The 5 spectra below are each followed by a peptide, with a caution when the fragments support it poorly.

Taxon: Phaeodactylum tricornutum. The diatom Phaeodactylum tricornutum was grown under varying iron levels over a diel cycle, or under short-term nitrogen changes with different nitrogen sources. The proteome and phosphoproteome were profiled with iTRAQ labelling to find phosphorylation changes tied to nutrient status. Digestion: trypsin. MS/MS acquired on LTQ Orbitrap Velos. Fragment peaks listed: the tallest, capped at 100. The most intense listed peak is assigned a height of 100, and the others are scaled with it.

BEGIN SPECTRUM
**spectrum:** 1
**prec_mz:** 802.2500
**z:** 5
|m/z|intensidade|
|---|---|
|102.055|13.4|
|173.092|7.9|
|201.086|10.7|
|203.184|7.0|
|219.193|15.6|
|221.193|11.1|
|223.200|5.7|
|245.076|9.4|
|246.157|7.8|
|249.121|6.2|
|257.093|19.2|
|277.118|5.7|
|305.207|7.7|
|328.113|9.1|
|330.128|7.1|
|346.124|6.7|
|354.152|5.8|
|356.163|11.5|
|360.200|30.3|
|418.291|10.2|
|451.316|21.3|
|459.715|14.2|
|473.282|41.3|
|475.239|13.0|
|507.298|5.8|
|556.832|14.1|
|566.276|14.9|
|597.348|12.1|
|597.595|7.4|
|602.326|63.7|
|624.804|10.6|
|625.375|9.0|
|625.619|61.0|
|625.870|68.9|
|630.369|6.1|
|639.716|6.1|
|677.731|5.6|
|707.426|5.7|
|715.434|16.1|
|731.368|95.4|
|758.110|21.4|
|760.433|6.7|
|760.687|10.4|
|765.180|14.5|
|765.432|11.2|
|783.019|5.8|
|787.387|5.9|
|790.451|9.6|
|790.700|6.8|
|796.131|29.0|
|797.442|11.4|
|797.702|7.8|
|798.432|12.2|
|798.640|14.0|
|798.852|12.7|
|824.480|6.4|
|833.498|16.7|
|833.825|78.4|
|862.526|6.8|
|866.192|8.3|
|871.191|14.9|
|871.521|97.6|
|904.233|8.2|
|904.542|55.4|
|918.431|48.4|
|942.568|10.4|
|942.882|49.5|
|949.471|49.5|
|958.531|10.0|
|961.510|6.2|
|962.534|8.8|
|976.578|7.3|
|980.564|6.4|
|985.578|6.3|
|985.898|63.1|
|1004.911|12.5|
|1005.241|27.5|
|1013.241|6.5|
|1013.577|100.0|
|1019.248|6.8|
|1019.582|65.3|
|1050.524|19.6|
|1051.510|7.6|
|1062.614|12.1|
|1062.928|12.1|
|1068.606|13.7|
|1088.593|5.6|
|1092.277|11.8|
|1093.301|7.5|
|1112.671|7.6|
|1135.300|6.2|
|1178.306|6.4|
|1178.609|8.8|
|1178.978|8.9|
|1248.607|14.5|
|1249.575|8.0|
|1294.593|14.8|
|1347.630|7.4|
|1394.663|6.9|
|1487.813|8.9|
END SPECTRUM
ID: [iTRAQ8plex]-ITAAFEK[iTRAQ8plex]NK[iTRAQ8plex]DLQNLLVDETFAEEINAR via the M+2 peak
Estimated confidence: 80%
Lower-ranked matches: [iTRAQ8plex]-ITAAFEK[iTRAQ8plex]NK[iTRAQ8plex]DLQN[Deamidated]LLVDETFAEEINAR via the M+1 peak (confidence 10%); [iTRAQ8plex]-ITAAFEK[iTRAQ8plex]N[Deamidated]K[iTRAQ8plex]DLQNLLVDETFAEEINAR via the M+1 peak (confidence 5%)
Deamidation and a 13C precursor both add about 1 Da.
Source protein: 6-phosphogluconate dehydrogenase, decarboxylating (PTTT1_LOCUS53781, A0A8J9TGI3)
Fragment ions (first sequence): {"102.055": "imm. E", "173.092": "TA internal", "201.086": "AE internal", "245.076": "DE internal", "246.157": "y(2)", "249.121": "TF internal", "277.118": "FE internal", "328.113": "DET-H2O internal", "330.128": "AEE internal", "346.124": "DET internal", "360.200": "y(3)", "418.291": "b(1)", "473.282": "y(4)", "475.239": "y(8)²⁺", "602.326": "y(5)", "677.731": "b(10)³⁺", "715.434": "b(11)³⁺", "731.368": "y(6)", "758.110": "b(12)³⁺", "796.131": "b(13)³⁺", "798.432": "parent-NH3⁵⁺", "798.640": "parent-NH3⁵⁺ M+1", "833.825": "b(14)³⁺", "871.521": "b(15)³⁺", "904.542": "b(16)³⁺", "942.882": "b(17)³⁺", "949.471": "y(8)", "985.898": "b(18)³⁺", "1019.582": "b(19)³⁺", "1050.524": "y(9)", "1068.606": "b(20)³⁺", "1092.277": "b(21)³⁺", "1135.300": "b(22)³⁺", "1178.306": "b(23)³⁺", "1294.593": "y(11)"}

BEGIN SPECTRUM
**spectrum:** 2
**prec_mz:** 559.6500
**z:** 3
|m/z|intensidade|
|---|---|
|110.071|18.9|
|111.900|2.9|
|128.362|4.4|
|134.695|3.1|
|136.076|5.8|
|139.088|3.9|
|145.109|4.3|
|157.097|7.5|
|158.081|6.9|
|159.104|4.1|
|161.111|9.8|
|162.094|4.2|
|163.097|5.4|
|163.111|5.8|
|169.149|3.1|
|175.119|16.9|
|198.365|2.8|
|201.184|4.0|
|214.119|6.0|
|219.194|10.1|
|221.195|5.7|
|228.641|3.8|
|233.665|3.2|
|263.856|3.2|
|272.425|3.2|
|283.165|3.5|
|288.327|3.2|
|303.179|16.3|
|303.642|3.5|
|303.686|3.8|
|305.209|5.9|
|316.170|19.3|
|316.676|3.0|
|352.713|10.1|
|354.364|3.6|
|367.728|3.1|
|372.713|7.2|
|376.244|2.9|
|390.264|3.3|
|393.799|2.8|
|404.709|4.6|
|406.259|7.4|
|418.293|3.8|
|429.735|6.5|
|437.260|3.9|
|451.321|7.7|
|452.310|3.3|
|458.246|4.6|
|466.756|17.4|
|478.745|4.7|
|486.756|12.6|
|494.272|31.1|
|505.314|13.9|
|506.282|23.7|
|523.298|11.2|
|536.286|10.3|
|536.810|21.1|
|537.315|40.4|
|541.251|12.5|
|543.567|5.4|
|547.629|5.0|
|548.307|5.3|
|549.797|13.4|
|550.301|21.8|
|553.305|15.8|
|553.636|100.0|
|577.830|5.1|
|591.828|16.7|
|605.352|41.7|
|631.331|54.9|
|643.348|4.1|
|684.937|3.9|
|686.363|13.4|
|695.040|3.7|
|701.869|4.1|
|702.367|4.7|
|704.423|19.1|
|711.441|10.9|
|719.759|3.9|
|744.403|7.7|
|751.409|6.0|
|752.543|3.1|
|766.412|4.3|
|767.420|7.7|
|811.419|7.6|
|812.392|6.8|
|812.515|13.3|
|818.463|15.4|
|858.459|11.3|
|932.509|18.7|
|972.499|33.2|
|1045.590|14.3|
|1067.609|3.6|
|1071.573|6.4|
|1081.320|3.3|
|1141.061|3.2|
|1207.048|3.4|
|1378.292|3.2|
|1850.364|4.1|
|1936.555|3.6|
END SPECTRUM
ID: [iTRAQ8plex]-SNVVNNLHGYVR via the M+1 peak
Estimated confidence: 99%
Lower-ranked matches: nothing close
Modified residues: an iTRAQ 8-plex tag on the N-terminus
Bond coverage: 9 of 11
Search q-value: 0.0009
Source protein: Cation/H+ exchanger transmembrane domain-containing protein (PHATRDRAFT_50516, B7GEC5)
Fragment ions: {"110.071": "imm. H", "136.076": "imm. Y", "175.119": "y(1)", "214.119": "NV internal", "316.170": "y(5)²⁺", "372.713": "y(6)²⁺", "429.735": "y(7)²⁺", "486.756": "y(8)²⁺", "494.272": "y(4)", "506.282": "b(2)", "536.286": "y(9)²⁺", "553.305": "parent-H2O³⁺", "553.636": "parent-NH3³⁺", "591.828": "b(8)²⁺", "605.352": "b(3)", "631.331": "y(5)", "701.869": "b(10)²⁺", "702.367": "b(10)²⁺ M+1", "704.423": "b(4)", "744.403": "y(6)", "751.409": "b(11)²⁺", "818.463": "b(5)", "858.459": "y(7)", "932.509": "b(6)", "972.499": "y(8)", "1045.590": "b(7)", "1071.573": "y(9)"}

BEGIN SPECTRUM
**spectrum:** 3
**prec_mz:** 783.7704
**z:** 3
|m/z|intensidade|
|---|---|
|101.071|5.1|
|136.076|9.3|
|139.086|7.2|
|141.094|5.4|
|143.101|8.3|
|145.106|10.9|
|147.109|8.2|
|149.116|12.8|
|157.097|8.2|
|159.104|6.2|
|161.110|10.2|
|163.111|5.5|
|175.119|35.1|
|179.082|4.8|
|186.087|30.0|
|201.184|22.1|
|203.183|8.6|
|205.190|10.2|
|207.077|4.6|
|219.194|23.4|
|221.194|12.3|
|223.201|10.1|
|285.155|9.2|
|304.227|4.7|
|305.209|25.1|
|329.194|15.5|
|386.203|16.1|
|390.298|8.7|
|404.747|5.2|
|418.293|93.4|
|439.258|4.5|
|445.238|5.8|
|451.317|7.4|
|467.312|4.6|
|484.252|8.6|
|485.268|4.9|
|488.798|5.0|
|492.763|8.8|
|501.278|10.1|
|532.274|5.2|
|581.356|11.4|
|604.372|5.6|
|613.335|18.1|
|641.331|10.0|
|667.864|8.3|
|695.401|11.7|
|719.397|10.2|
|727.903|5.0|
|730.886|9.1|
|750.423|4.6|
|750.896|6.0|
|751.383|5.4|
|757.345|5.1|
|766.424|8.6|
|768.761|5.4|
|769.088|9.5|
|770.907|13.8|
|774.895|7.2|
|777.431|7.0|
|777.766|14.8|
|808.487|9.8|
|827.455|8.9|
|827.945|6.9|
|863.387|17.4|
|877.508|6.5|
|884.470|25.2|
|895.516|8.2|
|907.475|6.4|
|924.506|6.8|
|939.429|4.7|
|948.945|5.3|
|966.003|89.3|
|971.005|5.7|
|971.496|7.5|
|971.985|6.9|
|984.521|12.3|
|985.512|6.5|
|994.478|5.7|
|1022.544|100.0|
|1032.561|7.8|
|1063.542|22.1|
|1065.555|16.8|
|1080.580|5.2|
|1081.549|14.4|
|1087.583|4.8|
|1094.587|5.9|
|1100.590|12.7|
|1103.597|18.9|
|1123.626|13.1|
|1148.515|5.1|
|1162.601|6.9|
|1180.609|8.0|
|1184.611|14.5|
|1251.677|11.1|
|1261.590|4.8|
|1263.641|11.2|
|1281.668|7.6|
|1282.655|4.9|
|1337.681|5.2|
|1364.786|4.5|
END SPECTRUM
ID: [iTRAQ8plex]-IYNLSVEQIPTERPTQR via the M+1 peak
Estimated confidence: 99%
Lower-ranked matches: nothing close
Modified residues: an iTRAQ 8-plex tag on the N-terminus
Bond coverage: 11 of 16
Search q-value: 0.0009
Source protein: Protein translocase subunit SecA (secA, A0T0G5)
Fragment ions: {"101.071": "imm. Q", "136.076": "imm. Y", "175.119": "y(1)", "329.194": "y(5)²⁺", "390.298": "a(1)", "418.293": "b(1)", "484.252": "y(4)-NH3", "492.763": "y(8)²⁺", "501.278": "y(4)", "581.356": "b(2)", "613.335": "y(10)²⁺", "695.401": "b(3)", "770.907": "y(13)²⁺", "777.431": "parent-H2O³⁺", "777.766": "parent-NH3³⁺", "808.487": "b(4)", "827.455": "y(14)²⁺", "877.508": "b(5)-H2O", "884.470": "y(15)²⁺", "895.516": "b(5)", "924.506": "b(13)²⁺", "966.003": "y(16)²⁺", "984.521": "y(8)", "1080.580": "y(9)-NH3", "1087.583": "b(16)²⁺", "1123.626": "b(7)", "1251.677": "b(8)", "1337.681": "y(11)-NH3", "1364.786": "b(9)"}

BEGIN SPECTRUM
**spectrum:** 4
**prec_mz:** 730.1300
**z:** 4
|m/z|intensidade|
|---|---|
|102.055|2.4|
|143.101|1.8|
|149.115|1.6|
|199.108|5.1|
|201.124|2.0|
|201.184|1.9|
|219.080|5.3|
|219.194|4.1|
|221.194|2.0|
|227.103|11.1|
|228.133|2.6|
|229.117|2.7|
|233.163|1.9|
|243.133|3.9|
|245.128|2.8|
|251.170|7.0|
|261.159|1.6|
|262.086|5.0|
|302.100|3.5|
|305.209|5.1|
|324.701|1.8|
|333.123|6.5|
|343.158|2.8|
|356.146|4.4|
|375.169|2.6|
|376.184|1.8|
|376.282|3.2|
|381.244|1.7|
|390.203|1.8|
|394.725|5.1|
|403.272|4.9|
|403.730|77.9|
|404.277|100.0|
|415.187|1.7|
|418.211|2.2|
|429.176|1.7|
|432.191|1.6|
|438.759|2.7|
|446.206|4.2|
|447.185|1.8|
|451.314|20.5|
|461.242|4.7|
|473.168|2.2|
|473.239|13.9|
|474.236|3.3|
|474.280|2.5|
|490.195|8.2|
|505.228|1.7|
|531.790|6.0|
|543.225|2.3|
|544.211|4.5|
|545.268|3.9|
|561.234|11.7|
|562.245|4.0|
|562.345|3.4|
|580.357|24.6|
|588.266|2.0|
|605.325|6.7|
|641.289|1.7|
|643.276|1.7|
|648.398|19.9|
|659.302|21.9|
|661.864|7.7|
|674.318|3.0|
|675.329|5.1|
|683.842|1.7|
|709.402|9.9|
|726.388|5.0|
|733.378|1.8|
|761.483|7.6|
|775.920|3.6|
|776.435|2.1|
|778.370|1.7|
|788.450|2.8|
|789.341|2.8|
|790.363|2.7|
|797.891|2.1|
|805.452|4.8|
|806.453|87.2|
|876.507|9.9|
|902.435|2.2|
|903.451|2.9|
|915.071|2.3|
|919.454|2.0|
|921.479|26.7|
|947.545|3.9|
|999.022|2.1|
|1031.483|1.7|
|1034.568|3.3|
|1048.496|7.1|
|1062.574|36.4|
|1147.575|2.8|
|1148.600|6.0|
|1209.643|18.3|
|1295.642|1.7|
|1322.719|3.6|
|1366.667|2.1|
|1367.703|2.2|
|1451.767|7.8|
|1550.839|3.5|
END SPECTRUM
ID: [iTRAQ8plex]-VPFLDADFLEVAM[Oxidation]NLDPEEK[iTRAQ8plex] via the M+1 peak
Estimated confidence: 99%
Lower-ranked matches: nothing close
Modified residues: an iTRAQ 8-plex tag on the N-terminus, oxidation on M13 and an iTRAQ 8-plex tag on K20
Bond coverage: 18 of 19
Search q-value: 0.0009
Source protein: asparagine synthase (glutamine-hydrolyzing) (PTTT1_LOCUS26510, A0A8J9X5K3)
Fragment ions: {"102.055": "imm. E", "199.108": "PE-CO internal", "201.124": "LD-CO internal", "219.080": "AM[Oxidation] internal", "227.103": "PE internal", "228.133": "NL internal", "229.117": "LD internal", "233.163": "FL-CO internal", "243.133": "LE internal", "245.128": "PF internal", "261.159": "FL internal", "262.086": "M[Oxidation]N internal", "305.209": "whole tag", "333.123": "AM[Oxidation]N internal", "343.158": "NLD internal", "356.146": "PEE internal", "375.169": "M[Oxidation]NL internal", "376.184": "FLD internal", "376.282": "a(1)", "390.203": "FLE internal", "394.725": "y(4)-H2O²⁺", "403.730": "y(4)²⁺", "404.277": "b(1)", "432.191": "VAM[Oxidation]N internal", "446.206": "AM[Oxidation]NL internal", "451.314": "y(1)", "461.242": "y(5)²⁺", "473.239": "PFLD internal", "490.195": "M[Oxidation]NLD internal", "505.228": "DFLE internal", "562.345": "y(2)-H2O", "580.357": "y(2)", "648.398": "b(3)", "659.302": "PFLDAD internal", "675.329": "y(9)-NH3²⁺", "683.842": "y(9)²⁺", "709.402": "y(3)", "733.378": "y(10)²⁺", "761.483": "b(4)", "788.450": "y(4)-H2O", "797.891": "y(11)²⁺", "806.453": "y(4)", "876.507": "b(5)", "919.454": "y(13)-NH3²⁺", "921.479": "y(5)", "947.545": "b(6)", "1034.568": "y(6)", "1062.574": "b(7)", "1148.600": "y(7)", "1209.643": "b(8)", "1295.642": "y(8)", "1322.719": "b(9)", "1366.667": "y(9)", "1451.767": "b(10)", "1550.839": "b(11)"}

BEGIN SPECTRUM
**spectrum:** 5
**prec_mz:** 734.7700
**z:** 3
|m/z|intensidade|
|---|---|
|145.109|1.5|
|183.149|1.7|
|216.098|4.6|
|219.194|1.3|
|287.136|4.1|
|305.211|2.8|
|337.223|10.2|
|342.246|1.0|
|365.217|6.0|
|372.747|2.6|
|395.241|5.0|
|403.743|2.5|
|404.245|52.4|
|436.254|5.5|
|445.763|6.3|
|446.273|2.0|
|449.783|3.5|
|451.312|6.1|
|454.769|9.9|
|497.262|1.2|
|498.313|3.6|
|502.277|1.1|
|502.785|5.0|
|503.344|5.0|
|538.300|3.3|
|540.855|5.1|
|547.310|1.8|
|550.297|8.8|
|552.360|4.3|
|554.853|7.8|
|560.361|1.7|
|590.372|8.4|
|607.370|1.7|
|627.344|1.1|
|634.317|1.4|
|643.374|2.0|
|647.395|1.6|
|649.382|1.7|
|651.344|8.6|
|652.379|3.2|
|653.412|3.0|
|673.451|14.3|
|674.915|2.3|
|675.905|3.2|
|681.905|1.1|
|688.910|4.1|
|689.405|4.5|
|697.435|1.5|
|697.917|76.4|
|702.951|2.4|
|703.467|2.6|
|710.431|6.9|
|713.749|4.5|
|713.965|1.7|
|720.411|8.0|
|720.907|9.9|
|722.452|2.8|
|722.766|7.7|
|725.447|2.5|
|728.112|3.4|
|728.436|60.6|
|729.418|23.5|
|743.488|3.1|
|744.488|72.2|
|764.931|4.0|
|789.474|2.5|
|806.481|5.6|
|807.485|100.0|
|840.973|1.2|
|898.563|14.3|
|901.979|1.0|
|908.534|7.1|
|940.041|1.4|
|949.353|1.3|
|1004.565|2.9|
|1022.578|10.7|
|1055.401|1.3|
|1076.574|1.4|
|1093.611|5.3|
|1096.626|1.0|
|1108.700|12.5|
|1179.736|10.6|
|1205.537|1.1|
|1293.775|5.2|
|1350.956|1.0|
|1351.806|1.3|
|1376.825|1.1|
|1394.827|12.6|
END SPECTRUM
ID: [iTRAQ8plex]-VVGIAPGPIANTPGTTK[iTRAQ8plex] via the M+1 peak
Estimated confidence: 99%
Lower-ranked matches: nothing close
Modified residues: an iTRAQ 8-plex tag on the N-terminus and an iTRAQ 8-plex tag on K17
Bond coverage: 12 of 16
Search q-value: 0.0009
Source protein: 2,4-dienoyl-CoA reductase [(3E)-enoyl-CoA-producing] (PTTT1_LOCUS52646, A0A8J9X8L1)
Fragment ions: {"216.098": "NT internal", "287.136": "ANT internal", "305.211": "whole tag", "365.217": "PGPI internal", "395.241": "y(5)-H2O²⁺", "404.245": "y(5)²⁺", "436.254": "PGPIA internal", "445.763": "y(6)-H2O²⁺", "451.312": "y(1)", "454.769": "y(6)²⁺", "502.785": "y(7)-H2O²⁺", "503.344": "b(2)", "538.300": "y(8)-H2O²⁺", "547.310": "y(8)²⁺", "550.297": "PGPIAN internal", "552.360": "y(2)", "643.374": "y(10)-H2O²⁺", "652.379": "y(10)²⁺", "653.412": "y(3)", "673.451": "b(4)", "710.431": "y(4)", "720.411": "y(12)-H2O²⁺", "720.907": "y(12)-NH3²⁺", "728.436": "parent-H2O³⁺", "729.418": "y(12)²⁺", "744.488": "b(5)", "764.931": "y(13)²⁺", "789.474": "y(5)-H2O", "807.485": "y(5)", "840.973": "y(15)-H2O²⁺", "898.563": "b(7)", "908.534": "y(6)", "1004.565": "y(7)-H2O", "1022.578": "y(7)", "1076.574": "y(8)-NH3", "1093.611": "y(8)", "1108.700": "b(9)", "1179.736": "b(10)", "1293.775": "b(11)", "1376.825": "b(12)-H2O", "1394.827": "b(12)"}